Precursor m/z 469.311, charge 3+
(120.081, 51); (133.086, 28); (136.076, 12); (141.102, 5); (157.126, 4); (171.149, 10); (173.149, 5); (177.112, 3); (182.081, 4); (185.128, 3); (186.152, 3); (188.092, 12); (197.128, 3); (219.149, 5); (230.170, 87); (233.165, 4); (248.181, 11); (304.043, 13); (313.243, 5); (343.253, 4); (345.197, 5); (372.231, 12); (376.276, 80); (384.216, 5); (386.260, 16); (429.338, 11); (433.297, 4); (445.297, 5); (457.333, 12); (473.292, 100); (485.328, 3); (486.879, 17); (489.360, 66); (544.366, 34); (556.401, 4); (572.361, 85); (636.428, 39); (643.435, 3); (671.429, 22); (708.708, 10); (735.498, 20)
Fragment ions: 376.276: y1 +K(tmt), 489.360: y2 +L, 636.428: y3 +F, 735.498: y4 +V, 473.292: b2 +DK(tmt), 572.361: b3 +V, 671.429: b4 +V, 445.297: a2, 544.366: a3, 643.435: a4, 429.338: K(tmt)V-CO internal, 457.333: K(tmt)V internal, 556.401: K(tmt)VV internal, 120.081: imm(F), 230.170: cleaved tag
Putative peptide: DK(tmt)VVVFLK(tmt)
Reliability: 0.99
Chemical formula: C62[13C]8H118N12[15N]2O15 | Monoisotopic mass: 1404.9110 Da | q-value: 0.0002

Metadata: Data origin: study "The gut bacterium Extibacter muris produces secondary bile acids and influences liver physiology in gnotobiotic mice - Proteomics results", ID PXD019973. The sample material stems from Mus musculus. The digesting enzyme was trypsin. Data acquired on Q Exactive HF.